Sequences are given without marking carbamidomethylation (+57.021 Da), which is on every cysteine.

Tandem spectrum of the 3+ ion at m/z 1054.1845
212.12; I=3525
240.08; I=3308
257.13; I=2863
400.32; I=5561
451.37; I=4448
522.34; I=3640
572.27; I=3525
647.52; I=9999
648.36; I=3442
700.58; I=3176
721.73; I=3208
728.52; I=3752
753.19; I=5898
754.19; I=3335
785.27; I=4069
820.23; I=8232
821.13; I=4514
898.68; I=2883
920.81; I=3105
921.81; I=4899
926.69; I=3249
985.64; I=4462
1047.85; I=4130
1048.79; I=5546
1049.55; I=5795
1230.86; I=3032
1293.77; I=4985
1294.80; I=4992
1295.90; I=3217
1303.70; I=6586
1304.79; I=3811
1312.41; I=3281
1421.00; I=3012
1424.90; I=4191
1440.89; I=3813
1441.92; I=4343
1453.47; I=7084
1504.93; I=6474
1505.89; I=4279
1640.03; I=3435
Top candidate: QQGPGAAGVVHFGGGPPAAPNPFSSM[Oxidation]GVATPQR
Estimated confidence: 0.90
Also possible: nothing close
Mods: oxidation on M26
Calculated monoisotopic mass: 3159.5309 Da
Explained intensity: 37%
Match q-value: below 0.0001
Source protein: Major ampullate spidroin 2 (TGME49_257070, A0A125YX80)
Organism: Toxoplasma gondii
Precursor neutral mass: 3159.532 Da
Residues whose order the peaks leave open: G3-G5, A6-G15, P16-A19, P20-N21, P22-F23, S24-M26, G27-V28, A29-T30, P31-R33
Matched peaks:
- 647.52: y12²⁺
- 1504.93: y14
- 753.19: y14²⁺
- 1049.55: y10
- 400.32: y3
- 1293.77: y12
- 1505.89: y14 M+1
- 728.52: y7
- 522.34: b6-NH3
- 572.27: y5
- 700.58: b16-H2O²⁺
- 920.81: y18²⁺
- 898.68: y28³⁺
- 257.13: b2

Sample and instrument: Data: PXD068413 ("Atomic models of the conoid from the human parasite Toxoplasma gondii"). Sample from Toxoplasma gondii. Enzyme: trypsin. MS instrument: Orbitrap Eclipse. Fragment m/z values are accurate only to about 0.5.